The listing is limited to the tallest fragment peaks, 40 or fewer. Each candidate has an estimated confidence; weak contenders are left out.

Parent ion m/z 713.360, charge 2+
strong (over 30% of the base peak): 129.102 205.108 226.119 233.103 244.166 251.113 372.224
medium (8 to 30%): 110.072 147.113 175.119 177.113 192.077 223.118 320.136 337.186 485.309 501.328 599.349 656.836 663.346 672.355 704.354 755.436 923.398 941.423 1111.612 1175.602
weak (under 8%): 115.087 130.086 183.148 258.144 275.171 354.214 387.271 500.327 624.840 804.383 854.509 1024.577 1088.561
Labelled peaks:
y1 +K: 147.113
y2 +Q: 275.171
y3 +P: 372.224
y4 +L: 485.309
y5 +N: 599.349
y7 +GV: 755.436
y8 +V: 854.509
y10 +SM[Oxidation]: 1088.561
y11 +S: 1175.602
y12++ +H: 656.836
b2 +[Acetyl]-AH: 251.113
b9: 941.423
y1-H2O: 129.102
y1-NH3: 130.086
y2-NH3: 258.144
y3-H2O: 354.214
y10-CH4SO: 1024.577
y11-CH4SO: 1111.612
y12-CH4SO++: 624.840
b2-H2O: 233.103
b3-H2O: 320.136
b9-H2O: 923.398
a2: 223.118
parent-H2O++: 704.354
internal-PQ: 226.119
immonium H: 110.072
Likeliest peptide: [Acetyl]-AHSSM[Oxidation]VGVNLPQK
P(correct): 0.90
Modified residues: acetylation on the N-terminus and oxidation on M5
Chemical formula: C60H100N18O20S
Theoretical neutral mass: 1424.7082 Da
Explained intensity: 72%
Protein's organism: Homo sapiens
Neutral mass: 1424.705 Da

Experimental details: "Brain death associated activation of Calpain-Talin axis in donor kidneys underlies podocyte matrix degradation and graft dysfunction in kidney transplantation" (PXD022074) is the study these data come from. Species: Homo sapiens. Conditions of this sample: run type: fraction series; material: kidney cortex biopsy, pooled; fraction: gel slice 15. The proteins had been digested by trypsin. Instrument | Q Exactive HF.